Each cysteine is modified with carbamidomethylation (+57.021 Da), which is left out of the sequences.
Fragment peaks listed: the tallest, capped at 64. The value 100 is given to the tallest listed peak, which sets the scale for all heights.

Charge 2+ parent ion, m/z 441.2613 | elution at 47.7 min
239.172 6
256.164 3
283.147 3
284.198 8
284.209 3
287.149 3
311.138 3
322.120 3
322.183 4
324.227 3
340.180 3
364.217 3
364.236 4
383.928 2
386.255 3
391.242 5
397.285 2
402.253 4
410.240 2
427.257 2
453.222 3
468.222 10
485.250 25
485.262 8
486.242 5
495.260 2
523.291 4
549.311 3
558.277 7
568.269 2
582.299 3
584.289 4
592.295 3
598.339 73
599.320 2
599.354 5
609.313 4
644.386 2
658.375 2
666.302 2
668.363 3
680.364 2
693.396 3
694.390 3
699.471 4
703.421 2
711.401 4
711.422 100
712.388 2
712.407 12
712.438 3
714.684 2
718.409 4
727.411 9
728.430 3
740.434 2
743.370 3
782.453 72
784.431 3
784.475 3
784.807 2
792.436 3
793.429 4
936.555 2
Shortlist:
#1 VALLYFR | 0.98
Molecular formula: C44H68N10O9; Precursor mass error: -10.2 ppm; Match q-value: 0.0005; Species: Candidatus Lokiarchaeum; Neutral mass: 880.508 Da
Assignments:
y2	322.18
y3	485.25
y4	598.34
y5	711.42
y6	782.45
b3	284.20
b4	397.29
y3-NH3	468.22
y5-NH3	694.39
int. YF-CO	283.15
int. YF	311.14

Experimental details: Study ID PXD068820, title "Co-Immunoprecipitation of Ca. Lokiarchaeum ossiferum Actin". The sample derives from Candidatus Lokiarchaeum ossiferum. Sample conditions: material: formaldehyde-crosslinked cell lysate; treatment: anti-Lokiactin antibody pull-down; extract: immunoprecipitation, on-bead digest. Digested with trypsin. The instrument used was timsTOF HT.